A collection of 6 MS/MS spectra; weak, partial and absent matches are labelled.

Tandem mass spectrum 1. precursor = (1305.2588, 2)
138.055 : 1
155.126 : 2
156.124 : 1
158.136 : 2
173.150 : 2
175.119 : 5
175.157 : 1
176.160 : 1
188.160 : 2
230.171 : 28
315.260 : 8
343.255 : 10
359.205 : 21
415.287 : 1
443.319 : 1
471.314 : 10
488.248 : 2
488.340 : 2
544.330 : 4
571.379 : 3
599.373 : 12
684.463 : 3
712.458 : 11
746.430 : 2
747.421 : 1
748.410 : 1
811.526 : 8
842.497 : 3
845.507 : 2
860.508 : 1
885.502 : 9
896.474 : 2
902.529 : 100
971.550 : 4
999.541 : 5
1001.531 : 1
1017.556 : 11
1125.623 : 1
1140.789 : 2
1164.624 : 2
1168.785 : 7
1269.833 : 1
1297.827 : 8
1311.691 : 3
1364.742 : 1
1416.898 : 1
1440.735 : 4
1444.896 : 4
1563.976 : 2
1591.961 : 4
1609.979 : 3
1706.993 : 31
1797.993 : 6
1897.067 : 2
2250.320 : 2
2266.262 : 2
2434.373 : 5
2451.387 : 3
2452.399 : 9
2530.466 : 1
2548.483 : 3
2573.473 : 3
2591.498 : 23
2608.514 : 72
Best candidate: [TMT6plex]-IQQLVK[TMT6plex]EFFN[Deamidated]GK[TMT6plex]EPSR via the M+1 peak (90%)
Ions assigned:
138.055 : 1 "unknown"
155.126 : 2 "unknown"
156.124 : 1 "unknown"
158.136 : 2 "unknown"
173.150 : 2 "unknown"
175.119 : 5 "y1"
175.157 : 1 "unknown"
176.160 : 1 "unknown"
188.160 : 2 "unknown"
230.171 : 28 "intact tag"
315.260 : 8 "a1"
343.255 : 10 "b1"
359.205 : 21 "y3"
415.287 : 1 "internal-GK[TMT6plex]"
443.319 : 1 "a2"
471.314 : 10 "b2"
488.248 : 2 "y4"
488.340 : 2 "unknown"
544.330 : 4 "internal-GK[TMT6plex]E"
571.379 : 3 "a3"
599.373 : 12 "b3"
684.463 : 3 "a4"
712.458 : 11 "b4"
746.430 : 2 "unknown"
747.421 : 1 "unknown"
748.410 : 1 "unknown"
811.526 : 8 "b5"
842.497 : 3 "unknown"
845.507 : 2 "y5"
860.508 : 1 "unknown"
885.502 : 9 "y6-NH3"
896.474 : 2 "unknown"
902.529 : 100 "y6"
971.550 : 4 "unknown"
999.541 : 5 "y7-H2O"
1001.531 : 1 "unknown"
1017.556 : 11 "y7"
1125.623 : 1 "unknown"
1140.789 : 2 "a6"
1164.624 : 2 "y8"
1168.785 : 7 "b6"
1269.833 : 1 "a7"
1297.827 : 8 "b7"
1311.691 : 3 "y9"
1364.742 : 1 "unknown"
1416.898 : 1 "a8"
1440.735 : 4 "y10"
1444.896 : 4 "b8"
1563.976 : 2 "a9"
1591.961 : 4 "b9"
1609.979 : 3 "unknown"
1706.993 : 31 "b10"
1797.993 : 6 "y11"
1897.067 : 2 "y12"
2250.320 : 2 "b13"
2266.262 : 2 "y15"
2434.373 : 5 "unknown"
2451.387 : 3 "unknown"
2452.399 : 9 "unknown"
2530.466 : 1 "unknown"
2548.483 : 3 "unknown"
2573.473 : 3 "unknown"
2591.498 : 23 "unknown"
2608.514 : 72 "precursor"

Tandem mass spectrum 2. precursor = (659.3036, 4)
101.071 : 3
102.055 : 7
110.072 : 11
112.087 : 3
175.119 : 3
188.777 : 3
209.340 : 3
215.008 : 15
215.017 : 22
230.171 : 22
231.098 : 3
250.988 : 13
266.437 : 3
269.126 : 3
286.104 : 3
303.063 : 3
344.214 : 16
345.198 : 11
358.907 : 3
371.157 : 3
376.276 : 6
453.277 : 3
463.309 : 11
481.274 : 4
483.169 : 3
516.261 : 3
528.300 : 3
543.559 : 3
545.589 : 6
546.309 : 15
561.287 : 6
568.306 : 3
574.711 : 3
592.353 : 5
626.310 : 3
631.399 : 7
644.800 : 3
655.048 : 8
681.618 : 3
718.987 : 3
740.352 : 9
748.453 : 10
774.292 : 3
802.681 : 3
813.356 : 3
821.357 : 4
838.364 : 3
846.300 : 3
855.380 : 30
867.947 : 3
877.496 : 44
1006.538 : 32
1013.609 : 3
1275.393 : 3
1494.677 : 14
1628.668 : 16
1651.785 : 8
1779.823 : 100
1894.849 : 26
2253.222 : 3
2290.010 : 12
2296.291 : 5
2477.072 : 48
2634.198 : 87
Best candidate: [TMT6plex]-NHSGN[Deamidated]DERDEEDEERESK[TMT6plex] (90%)
Ions assigned:
101.071 : 3 "unknown"
102.055 : 7 "E immonium"
110.072 : 11 "H immonium"
112.087 : 3 "R-NH3 immonium"
175.119 : 3 "unknown"
188.777 : 3 "unknown"
209.340 : 3 "unknown"
215.008 : 15 "unknown"
215.017 : 22 "unknown"
230.171 : 22 "intact tag"
231.098 : 3 "unknown"
250.988 : 13 "unknown"
266.437 : 3 "unknown"
269.126 : 3 "unknown"
286.104 : 3 "unknown"
303.063 : 3 "unknown"
344.214 : 16 "b1"
345.198 : 11 "unknown"
358.907 : 3 "unknown"
371.157 : 3 "unknown"
376.276 : 6 "y1"
453.277 : 3 "a2"
463.309 : 11 "y2"
481.274 : 4 "b2"
483.169 : 3 "unknown"
516.261 : 3 "unknown"
528.300 : 3 "unknown"
543.559 : 3 "b12^3+"
545.589 : 6 "unknown"
546.309 : 15 "unknown"
561.287 : 6 "y7^2+"
568.306 : 3 "b3"
574.711 : 3 "unknown"
592.353 : 5 "y3"
626.310 : 3 "unknown"
631.399 : 7 "unknown"
644.800 : 3 "unknown"
655.048 : 8 "precursor-NH3^4+"
681.618 : 3 "b15^3+"
718.987 : 3 "unknown"
740.352 : 9 "b5"
748.453 : 10 "y4"
774.292 : 3 "unknown"
802.681 : 3 "unknown"
813.356 : 3 "unknown"
821.357 : 4 "unknown"
838.364 : 3 "unknown"
846.300 : 3 "unknown"
855.380 : 30 "b6"
867.947 : 3 "unknown"
877.496 : 44 "y5"
1006.538 : 32 "y6"
1013.609 : 3 "unknown"
1275.393 : 3 "unknown"
1494.677 : 14 "y10"
1628.668 : 16 "b12"
1651.785 : 8 "unknown"
1779.823 : 100 "y12"
1894.849 : 26 "y13"
2253.222 : 3 "unknown"
2290.010 : 12 "unknown"
2296.291 : 5 "unknown"
2477.072 : 48 "unknown"
2634.198 : 87 "precursor"

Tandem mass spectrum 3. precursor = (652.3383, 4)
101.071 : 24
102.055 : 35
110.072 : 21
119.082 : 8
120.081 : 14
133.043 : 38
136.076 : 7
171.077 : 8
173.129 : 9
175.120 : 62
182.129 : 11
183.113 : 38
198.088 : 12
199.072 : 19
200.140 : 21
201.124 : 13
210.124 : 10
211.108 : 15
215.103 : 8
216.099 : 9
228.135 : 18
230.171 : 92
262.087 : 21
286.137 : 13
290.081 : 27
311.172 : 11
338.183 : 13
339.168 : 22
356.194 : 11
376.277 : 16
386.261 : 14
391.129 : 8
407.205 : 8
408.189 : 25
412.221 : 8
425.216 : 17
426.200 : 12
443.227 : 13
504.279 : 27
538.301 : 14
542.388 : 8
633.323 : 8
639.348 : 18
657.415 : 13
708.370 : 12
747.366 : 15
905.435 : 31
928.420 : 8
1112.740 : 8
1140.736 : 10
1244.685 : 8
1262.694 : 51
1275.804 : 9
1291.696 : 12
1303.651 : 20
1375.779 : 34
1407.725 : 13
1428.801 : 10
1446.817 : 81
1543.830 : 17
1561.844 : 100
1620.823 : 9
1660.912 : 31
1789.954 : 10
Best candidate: QVQSLTC[Carbamidomethyl]EVDALK[TMT6plex]GTNESLER (99%)
Ions assigned:
101.071 : 24 "a1"
102.055 : 35 "E immonium"
110.072 : 21 "unknown"
119.082 : 8 "unknown"
120.081 : 14 "unknown"
133.043 : 38 "C(cam) immonium"
136.076 : 7 "unknown"
171.077 : 8 "unknown"
173.129 : 9 "internal-SL-CO"
175.120 : 62 "y1"
182.129 : 11 "unknown"
183.113 : 38 "internal-SL-H2O"
198.088 : 12 "internal-QS-H2O"
199.072 : 19 "unknown"
200.140 : 21 "a2"
201.124 : 13 "internal-SL"
210.124 : 10 "b2-H2O"
211.108 : 15 "b2-NH3"
215.103 : 8 "internal-VD"
216.099 : 9 "internal-QS"
228.135 : 18 "b2"
230.171 : 92 "intact tag"
262.087 : 21 "internal-TC[Carbamidomethyl]"
286.137 : 13 "unknown"
290.081 : 27 "internal-C[Carbamidomethyl]E"
311.172 : 11 "unknown"
338.183 : 13 "b3-H2O"
339.168 : 22 "b3-NH3"
356.194 : 11 "b3"
376.277 : 16 "unknown"
386.261 : 14 "unknown"
391.129 : 8 "internal-TC[Carbamidomethyl]E"
407.205 : 8 "unknown"
408.189 : 25 "unknown"
412.221 : 8 "unknown"
425.216 : 17 "b4-H2O"
426.200 : 12 "b4-NH3"
443.227 : 13 "b4"
504.279 : 27 "y4"
538.301 : 14 "b5-H2O"
542.388 : 8 "internal-ALK[TMT6plex]"
633.323 : 8 "y5"
639.348 : 18 "b6-H2O"
657.415 : 13 "internal-DALK[TMT6plex]"
708.370 : 12 "unknown"
747.366 : 15 "y6"
905.435 : 31 "y8"
928.420 : 8 "b8-H2O"
1112.740 : 8 "unknown"
1140.736 : 10 "unknown"
1244.685 : 8 "y9-H2O"
1262.694 : 51 "y9"
1275.804 : 9 "unknown"
1291.696 : 12 "unknown"
1303.651 : 20 "unknown"
1375.779 : 34 "y10"
1407.725 : 13 "unknown"
1428.801 : 10 "y11-H2O"
1446.817 : 81 "y11"
1543.830 : 17 "y12-H2O"
1561.844 : 100 "y12"
1620.823 : 9 "unknown"
1660.912 : 31 "y13"
1789.954 : 10 "y14"

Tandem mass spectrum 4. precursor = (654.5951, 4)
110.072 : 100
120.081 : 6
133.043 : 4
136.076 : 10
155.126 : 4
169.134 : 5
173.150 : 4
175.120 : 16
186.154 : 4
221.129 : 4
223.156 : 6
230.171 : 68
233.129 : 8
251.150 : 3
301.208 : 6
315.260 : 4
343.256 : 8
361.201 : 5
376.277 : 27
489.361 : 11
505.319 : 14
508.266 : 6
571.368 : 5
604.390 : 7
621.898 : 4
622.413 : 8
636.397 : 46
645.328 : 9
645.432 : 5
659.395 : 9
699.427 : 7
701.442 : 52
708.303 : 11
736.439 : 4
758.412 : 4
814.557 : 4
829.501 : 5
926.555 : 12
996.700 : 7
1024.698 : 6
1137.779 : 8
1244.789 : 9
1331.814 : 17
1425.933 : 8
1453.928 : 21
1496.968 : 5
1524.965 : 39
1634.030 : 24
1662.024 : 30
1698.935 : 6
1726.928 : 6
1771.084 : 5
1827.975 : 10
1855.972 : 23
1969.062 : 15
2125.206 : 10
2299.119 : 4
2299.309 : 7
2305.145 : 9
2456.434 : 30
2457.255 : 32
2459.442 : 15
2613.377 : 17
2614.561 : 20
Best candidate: [TMT6plex]-C[Carbamidomethyl]K[TMT6plex]EK[TMT6plex]C[Carbamidomethyl]EGFELHFWR via the M+2 peak (50%); alternatively anything else (50%)
Ions assigned:
110.072 : 100 "H immonium"
120.081 : 6 "F immonium"
133.043 : 4 "C(cam) immonium"
136.076 : 10 "unknown"
155.126 : 4 "unknown"
169.134 : 5 "unknown"
173.150 : 4 "unknown"
175.120 : 16 "y1"
186.154 : 4 "unknown"
221.129 : 4 "unknown"
223.156 : 6 "unknown"
230.171 : 68 "intact tag"
233.129 : 8 "unknown"
251.150 : 3 "unknown"
301.208 : 6 "unknown"
315.260 : 4 "unknown"
343.256 : 8 "unknown"
361.201 : 5 "y2"
376.277 : 27 "unknown"
489.361 : 11 "unknown"
505.319 : 14 "unknown"
508.266 : 6 "y3"
571.368 : 5 "unknown"
604.390 : 7 "unknown"
621.898 : 4 "unknown"
622.413 : 8 "unknown"
636.397 : 46 "unknown"
645.328 : 9 "y4"
645.432 : 5 "unknown"
659.395 : 9 "unknown"
699.427 : 7 "unknown"
701.442 : 52 "unknown"
708.303 : 11 "unknown"
736.439 : 4 "unknown"
758.412 : 4 "y5"
814.557 : 4 "unknown"
829.501 : 5 "unknown"
926.555 : 12 "unknown"
996.700 : 7 "unknown"
1024.698 : 6 "unknown"
1137.779 : 8 "unknown"
1244.789 : 9 "unknown"
1331.814 : 17 "unknown"
1425.933 : 8 "unknown"
1453.928 : 21 "unknown"
1496.968 : 5 "unknown"
1524.965 : 39 "unknown"
1634.030 : 24 "unknown"
1662.024 : 30 "unknown"
1698.935 : 6 "a8"
1726.928 : 6 "b8"
1771.084 : 5 "unknown"
1827.975 : 10 "a9"
1855.972 : 23 "b9"
1969.062 : 15 "b10"
2125.206 : 10 "unknown"
2299.119 : 4 "unknown"
2299.309 : 7 "unknown"
2305.145 : 9 "unknown"
2456.434 : 30 "unknown"
2457.255 : 32 "unknown"
2459.442 : 15 "unknown"
2613.377 : 17 "precursor"
2614.561 : 20 "unknown"

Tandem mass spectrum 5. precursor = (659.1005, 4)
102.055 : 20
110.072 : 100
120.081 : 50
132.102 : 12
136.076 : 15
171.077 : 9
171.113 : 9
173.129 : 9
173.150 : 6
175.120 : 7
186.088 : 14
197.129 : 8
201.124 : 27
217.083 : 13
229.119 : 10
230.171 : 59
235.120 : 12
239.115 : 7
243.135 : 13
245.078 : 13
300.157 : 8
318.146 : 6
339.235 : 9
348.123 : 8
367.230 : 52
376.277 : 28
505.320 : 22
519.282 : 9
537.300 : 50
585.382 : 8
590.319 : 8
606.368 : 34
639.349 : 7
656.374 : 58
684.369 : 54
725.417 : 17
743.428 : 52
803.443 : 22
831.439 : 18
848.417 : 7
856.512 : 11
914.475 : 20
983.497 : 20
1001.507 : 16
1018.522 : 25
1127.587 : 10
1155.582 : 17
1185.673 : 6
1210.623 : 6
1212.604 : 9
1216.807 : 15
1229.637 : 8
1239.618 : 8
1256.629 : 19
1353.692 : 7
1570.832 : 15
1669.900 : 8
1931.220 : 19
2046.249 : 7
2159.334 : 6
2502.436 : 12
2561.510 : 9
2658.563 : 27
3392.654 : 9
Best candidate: [TMT6plex]-HP[Oxidation]GFFTSIGQMTDLIHTEK[TMT6plex] (99%)
Ions assigned:
102.055 : 20 "E immonium"
110.072 : 100 "H immonium"
120.081 : 50 "F immonium"
132.102 : 12 "unknown"
136.076 : 15 "unknown"
171.077 : 9 "internal-P[Oxidation]G"
171.113 : 9 "internal-IG"
173.129 : 9 "internal-SI-CO"
173.150 : 6 "unknown"
175.120 : 7 "unknown"
186.088 : 14 "internal-GQ"
197.129 : 8 "unknown"
201.124 : 27 "internal-SI"
217.083 : 13 "internal-TD"
229.119 : 10 "internal-DL"
230.171 : 59 "intact tag"
235.120 : 12 "unknown"
239.115 : 7 "internal-HT"
243.135 : 13 "unknown"
245.078 : 13 "unknown"
300.157 : 8 "unknown"
318.146 : 6 "internal-P[Oxidation]GF"
339.235 : 9 "a1"
348.123 : 8 "internal-MTD"
367.230 : 52 "b1"
376.277 : 28 "y1"
505.320 : 22 "y2"
519.282 : 9 "unknown"
537.300 : 50 "b3"
585.382 : 8 "unknown"
590.319 : 8 "unknown"
606.368 : 34 "y3"
639.349 : 7 "unknown"
656.374 : 58 "a4"
684.369 : 54 "b4"
725.417 : 17 "y4-H2O"
743.428 : 52 "y4"
803.443 : 22 "a5"
831.439 : 18 "b5"
848.417 : 7 "unknown"
856.512 : 11 "y5"
914.475 : 20 "b6-H2O"
983.497 : 20 "unknown"
1001.507 : 16 "b7-H2O"
1018.522 : 25 "unknown"
1127.587 : 10 "unknown"
1155.582 : 17 "unknown"
1185.673 : 6 "y8"
1210.623 : 6 "unknown"
1212.604 : 9 "unknown"
1216.807 : 15 "unknown"
1229.637 : 8 "unknown"
1239.618 : 8 "unknown"
1256.629 : 19 "unknown"
1353.692 : 7 "unknown"
1570.832 : 15 "unknown"
1669.900 : 8 "unknown"
1931.220 : 19 "unknown"
2046.249 : 7 "unknown"
2159.334 : 6 "unknown"
2502.436 : 12 "unknown"
2561.510 : 9 "unknown"
2658.563 : 27 "unknown"
3392.654 : 9 "unknown"

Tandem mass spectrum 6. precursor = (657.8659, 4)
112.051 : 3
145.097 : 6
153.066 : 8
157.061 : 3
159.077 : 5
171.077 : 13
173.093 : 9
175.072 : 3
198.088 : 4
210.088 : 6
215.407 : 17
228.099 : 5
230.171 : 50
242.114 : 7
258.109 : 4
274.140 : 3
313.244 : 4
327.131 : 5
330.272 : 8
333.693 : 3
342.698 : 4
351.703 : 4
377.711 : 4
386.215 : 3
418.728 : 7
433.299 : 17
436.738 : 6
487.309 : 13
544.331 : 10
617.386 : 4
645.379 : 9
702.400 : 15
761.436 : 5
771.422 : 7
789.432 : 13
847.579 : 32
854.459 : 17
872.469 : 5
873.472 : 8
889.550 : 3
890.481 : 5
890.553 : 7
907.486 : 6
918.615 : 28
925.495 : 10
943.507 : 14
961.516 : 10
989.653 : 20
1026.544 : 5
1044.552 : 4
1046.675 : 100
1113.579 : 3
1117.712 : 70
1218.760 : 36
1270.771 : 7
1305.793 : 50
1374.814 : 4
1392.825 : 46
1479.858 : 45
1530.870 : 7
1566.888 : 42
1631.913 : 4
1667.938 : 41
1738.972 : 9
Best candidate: K[TMT6plex]EGTGSTATSSSSTAGAAGK[TMT6plex]GK[TMT6plex] (75%); alternatively [TMT6plex]-KEGTGSTATSSSSTAGAAGK[TMT6plex]GK[TMT6plex] (25%)
Too few site-determining ions to place the modification firmly.
Ions assigned for the leading candidate:
112.051 : 3 "unknown"
145.097 : 6 "internal-TA-CO"
153.066 : 8 "unknown"
157.061 : 3 "internal-SS-H2O"
159.077 : 5 "internal-GT"
171.077 : 13 "unknown"
173.093 : 9 "internal-TA"
175.072 : 3 "internal-SS"
198.088 : 4 "unknown"
210.088 : 6 "unknown"
215.407 : 17 "unknown"
228.099 : 5 "unknown"
230.171 : 50 "intact tag"
242.114 : 7 "unknown"
258.109 : 4 "unknown"
274.140 : 3 "internal-TAT"
313.244 : 4 "unknown"
327.131 : 5 "unknown"
330.272 : 8 "a1"
333.693 : 3 "unknown"
342.698 : 4 "b5-H2O^2+"
351.703 : 4 "b5^2+"
377.711 : 4 "unknown"
386.215 : 3 "b6-H2O^2+"
418.728 : 7 "unknown"
433.299 : 17 "y2"
436.738 : 6 "b7-H2O^2+"
487.309 : 13 "b2"
544.331 : 10 "b3"
617.386 : 4 "a4"
645.379 : 9 "b4"
702.400 : 15 "b5"
761.436 : 5 "a6"
771.422 : 7 "b6-H2O"
789.432 : 13 "b6"
847.579 : 32 "y4"
854.459 : 17 "unknown"
872.469 : 5 "b7-H2O"
873.472 : 8 "unknown"
889.550 : 3 "unknown"
890.481 : 5 "b7"
890.553 : 7 "unknown"
907.486 : 6 "unknown"
918.615 : 28 "y5"
925.495 : 10 "unknown"
943.507 : 14 "b8-H2O"
961.516 : 10 "b8"
989.653 : 20 "y6"
1026.544 : 5 "unknown"
1044.552 : 4 "b9-H2O"
1046.675 : 100 "y7"
1113.579 : 3 "unknown"
1117.712 : 70 "y8"
1218.760 : 36 "y9"
1270.771 : 7 "unknown"
1305.793 : 50 "y10"
1374.814 : 4 "y11-H2O"
1392.825 : 46 "y11"
1479.858 : 45 "y12"
1530.870 : 7 "unknown"
1566.888 : 42 "y13"
1631.913 : 4 "unknown"
1667.938 : 41 "y14"
1738.972 : 9 "y15"

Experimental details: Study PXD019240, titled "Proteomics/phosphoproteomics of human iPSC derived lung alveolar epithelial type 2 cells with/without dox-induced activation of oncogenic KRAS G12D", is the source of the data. Species sampled: Homo sapiens. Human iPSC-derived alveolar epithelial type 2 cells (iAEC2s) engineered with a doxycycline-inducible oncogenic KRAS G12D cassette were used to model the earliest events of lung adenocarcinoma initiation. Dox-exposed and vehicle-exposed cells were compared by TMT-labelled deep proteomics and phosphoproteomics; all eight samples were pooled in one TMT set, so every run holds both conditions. Cleavage enzyme: trypsin. MS/MS acquired on Q Exactive HF-X. Note that fragments of known charge are reported as if singly charged.